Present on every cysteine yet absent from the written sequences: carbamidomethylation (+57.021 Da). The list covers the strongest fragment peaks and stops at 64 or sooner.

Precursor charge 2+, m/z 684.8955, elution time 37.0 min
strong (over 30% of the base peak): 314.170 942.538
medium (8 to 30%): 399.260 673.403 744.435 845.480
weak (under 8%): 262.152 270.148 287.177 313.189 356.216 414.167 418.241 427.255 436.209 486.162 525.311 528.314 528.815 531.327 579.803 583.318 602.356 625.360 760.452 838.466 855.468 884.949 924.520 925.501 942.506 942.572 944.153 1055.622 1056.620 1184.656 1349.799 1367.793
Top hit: IAEIPTAAALGVSR
Confidence: almost certain
Precursor mass error: -0.6 ppm
Bond coverage: 10 of 13
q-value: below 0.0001
Protein's organism: Caulobacter vibrioides
Measured neutral mass: 1367.776 Da
Assigned peaks:
262.152	y2
418.241	y4
531.327	y5
602.356	y6
673.403	y7
744.435	y8
845.480	y9
942.538	y10
1055.622	y11
528.314	y11^2+
1184.656	y12
314.170	b3
427.255	b4
625.360	b6
838.466	b9
924.520	y10-18
925.501	y10-17
399.260	a4
313.189	int(AALG)
1056.620	y11 isotope

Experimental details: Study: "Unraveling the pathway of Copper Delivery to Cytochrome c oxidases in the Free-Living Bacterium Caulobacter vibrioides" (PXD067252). This one is from Caulobacter vibrioides NA1000. Protein cleavage by trypsin. Acquired on timsTOF Pro.